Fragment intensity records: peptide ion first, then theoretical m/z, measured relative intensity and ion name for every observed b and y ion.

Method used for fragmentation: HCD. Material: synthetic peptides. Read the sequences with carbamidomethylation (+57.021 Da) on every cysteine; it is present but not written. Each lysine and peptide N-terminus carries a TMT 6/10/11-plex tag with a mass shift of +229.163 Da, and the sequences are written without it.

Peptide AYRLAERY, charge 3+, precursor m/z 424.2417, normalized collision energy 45
182.081	12 "y1"
301.207	100 "b1"
310.690	38 "b3^2"
338.182	21 "y2"
367.232	6 "b4^2"
402.750	16 "b5^2"
404.227	15 "y6^2"
464.271	47 "b2"
467.271	19 "b6^2"
485.759	6 "y7^2"
538.262	57 "y4"
651.346	31 "y5"

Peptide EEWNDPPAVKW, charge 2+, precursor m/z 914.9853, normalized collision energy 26
359.213	3 "b1"
488.255	6 "b2"
562.355	6 "y2"
661.423	3 "y3"
674.335	4 "b3"
732.461	1 "y4"
788.378	4 "b4"
812.940	16 "b10^2"
829.513	4 "y5"
903.405	100 "b5"
926.566	93 "y6"
1000.457	1 "b6"
1041.593	2 "y7"
1155.636	2 "y8"
1168.547	1 "b8"
1267.616	2 "b9"
1341.715	2 "y9"
1470.758	1 "y10"

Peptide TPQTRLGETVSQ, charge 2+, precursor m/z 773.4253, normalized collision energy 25
147.076	8 "y1"
234.108	23 "y2"
331.218	100 "b1"
333.177	4 "y3"
434.225	2 "y4"
463.785	3 "b6^2"
556.329	3 "b3"
556.817	21 "b8^2"
607.341	11 "b9^2"
608.320	8 "y11^2"
620.289	2 "y6"
656.875	39 "b10^2"
657.377	23 "b4"
700.391	50 "b11^2"
733.373	3 "y7"
813.478	3 "b5"
990.521	2 "y9"
1112.626	2 "b8"
1213.674	1 "b9"
1215.633	46 "y11"
1312.742	4 "b10"
1399.774	2 "b11"

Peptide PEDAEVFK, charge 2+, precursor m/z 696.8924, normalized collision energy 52
327.223	3 "b1"
376.276	34 "y1"
456.266	26 "b2"
523.344	22 "y2"
571.292	100 "b3"
622.413	5 "y3"
642.330	22 "b4"
751.455	2 "y4"
771.372	23 "b5"
822.492	2 "y5"
870.441	2 "b6"